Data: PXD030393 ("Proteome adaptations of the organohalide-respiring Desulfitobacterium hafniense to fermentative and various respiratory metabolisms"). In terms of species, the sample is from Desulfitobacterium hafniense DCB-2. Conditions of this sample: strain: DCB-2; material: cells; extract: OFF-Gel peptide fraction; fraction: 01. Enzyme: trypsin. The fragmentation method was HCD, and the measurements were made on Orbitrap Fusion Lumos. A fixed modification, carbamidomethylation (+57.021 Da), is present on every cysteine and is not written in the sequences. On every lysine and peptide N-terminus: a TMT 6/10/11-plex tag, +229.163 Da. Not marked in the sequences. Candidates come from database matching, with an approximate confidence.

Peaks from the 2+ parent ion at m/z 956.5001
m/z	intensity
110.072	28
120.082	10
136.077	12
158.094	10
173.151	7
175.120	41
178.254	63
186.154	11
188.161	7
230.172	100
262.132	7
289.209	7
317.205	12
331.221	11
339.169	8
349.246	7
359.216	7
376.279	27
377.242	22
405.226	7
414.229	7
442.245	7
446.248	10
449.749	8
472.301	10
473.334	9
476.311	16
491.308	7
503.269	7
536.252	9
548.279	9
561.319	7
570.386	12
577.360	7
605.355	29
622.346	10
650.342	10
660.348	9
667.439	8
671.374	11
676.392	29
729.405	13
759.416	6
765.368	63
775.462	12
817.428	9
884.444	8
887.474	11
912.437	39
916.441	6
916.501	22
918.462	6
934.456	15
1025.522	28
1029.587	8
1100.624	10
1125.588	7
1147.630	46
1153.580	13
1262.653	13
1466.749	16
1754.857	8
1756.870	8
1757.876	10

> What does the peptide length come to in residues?
Number of residues: 15.

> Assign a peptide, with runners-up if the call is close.
SEGFDFIQVNSNGLR (secure)

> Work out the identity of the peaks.
120.082 [imm. F]; 158.094 [y1-17]; 175.120 [y1]; 230.172 [whole tag]; 289.209 [a1]; 317.205 [b1]; 442.245 [y4-17]; 446.248 [b2]; 503.269 [b3]; 622.346 [a4]; 650.342 [b4]; 660.348 [y6]; 759.416 [y7]; 765.368 [b5]; 884.444 [a6]; 887.474 [y8]; 912.437 [b6]; 1025.522 [b7]; 1125.588 [a8]; 1147.630 [y10]; 1153.580 [b8]; 1262.653 [y11]; 1466.749 [y13]

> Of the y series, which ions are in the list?
y1, y6, y7, y8, y10, y11 and y13.

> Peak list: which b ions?
b1, b2, b3, b4, b5, b6, b7 and b8.